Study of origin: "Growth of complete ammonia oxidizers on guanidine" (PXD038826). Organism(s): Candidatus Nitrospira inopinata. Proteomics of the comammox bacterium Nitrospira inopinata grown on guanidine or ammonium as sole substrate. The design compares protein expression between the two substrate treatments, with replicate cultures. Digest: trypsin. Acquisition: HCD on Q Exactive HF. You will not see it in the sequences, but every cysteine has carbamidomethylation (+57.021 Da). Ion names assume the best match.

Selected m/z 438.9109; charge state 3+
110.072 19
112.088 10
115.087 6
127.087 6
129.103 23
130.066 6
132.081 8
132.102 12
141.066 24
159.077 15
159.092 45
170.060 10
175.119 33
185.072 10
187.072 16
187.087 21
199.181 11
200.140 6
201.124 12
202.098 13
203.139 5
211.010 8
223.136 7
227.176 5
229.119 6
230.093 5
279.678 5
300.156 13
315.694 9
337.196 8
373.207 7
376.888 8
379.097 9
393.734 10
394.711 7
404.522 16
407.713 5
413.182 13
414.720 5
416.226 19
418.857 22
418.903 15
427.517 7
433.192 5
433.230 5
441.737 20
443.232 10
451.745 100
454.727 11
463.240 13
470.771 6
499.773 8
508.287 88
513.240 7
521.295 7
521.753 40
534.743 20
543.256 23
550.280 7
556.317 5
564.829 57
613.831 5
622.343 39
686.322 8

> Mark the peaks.
175.119 [y1+], 223.136 [y3++], 416.226 [y6++], 451.745 [y7++], 508.287 [y8++], 564.829 [y9++], 376.888 [y9+++], 622.343 [y10++], 187.072 [b2+], 300.156 [b3+], 686.322 [y5-NH3+], 407.713 [y6-NH3++], 443.232 [y7-NH3++], 499.773 [y8-NH3++], 556.317 [y9-NH3++], 613.831 [y10-NH3++], 159.077 [a2+], 433.230 [prec-NH3+++], 199.181 [internal LL-CO], 200.140 [internal AK], 201.124 [internal DL-CO], 227.176 [internal LL], 229.119 [internal DL], 112.088 [immonium R-NH3]

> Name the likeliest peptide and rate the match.
1. ADLLAKEENRR - 0.99